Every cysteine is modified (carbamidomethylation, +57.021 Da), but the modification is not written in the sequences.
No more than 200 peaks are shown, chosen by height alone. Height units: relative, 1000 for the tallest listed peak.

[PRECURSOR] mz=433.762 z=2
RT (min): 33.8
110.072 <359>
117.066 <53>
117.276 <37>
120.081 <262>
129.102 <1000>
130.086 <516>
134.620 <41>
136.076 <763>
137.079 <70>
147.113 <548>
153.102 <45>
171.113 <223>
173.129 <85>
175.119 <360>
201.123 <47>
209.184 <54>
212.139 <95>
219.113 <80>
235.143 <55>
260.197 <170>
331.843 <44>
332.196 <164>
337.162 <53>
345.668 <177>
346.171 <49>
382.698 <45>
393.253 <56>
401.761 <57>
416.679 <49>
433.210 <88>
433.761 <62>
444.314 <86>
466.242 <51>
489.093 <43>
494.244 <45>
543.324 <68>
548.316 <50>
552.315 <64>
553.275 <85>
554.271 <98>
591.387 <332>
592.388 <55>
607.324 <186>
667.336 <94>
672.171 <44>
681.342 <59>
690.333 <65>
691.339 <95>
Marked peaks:
F immonium	120.081
y1-H2O+	129.102
y1-NH3+	130.086
y1+	147.113
b2-CH4SO+	212.139
y2+	260.197
internal FAL	332.196
p-CH4SO++	401.761
p++	433.761
y4+	444.314
b4+	494.244
y5+	591.387
y5+ M+1	592.388
b5+	607.324
Best match: M(ox)KFALLK
Confidence: 99%
Runners-up: none in contention
Formula: C41H71N9O9S; Calculated mass: 865.5095 Da; Matched intensity: 50%; Cleavages seen: 5 of 6; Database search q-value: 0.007; Protein: Protein disulfide-isomerase A6 (PDIA6, Q15084); Position in protein: 367-373; Organism: Homo sapiens; Neutral mass: 865.509 Da; Order not fixed by the main ion series: M1-K2

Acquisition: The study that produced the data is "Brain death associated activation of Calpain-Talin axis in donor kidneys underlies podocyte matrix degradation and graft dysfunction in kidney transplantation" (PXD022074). Origin (species): Homo sapiens. Sample conditions: run type: fraction series; material: kidney cortex biopsy, pooled; fraction: gel slice 14. Digested with trypsin. The data come from Q Exactive HF.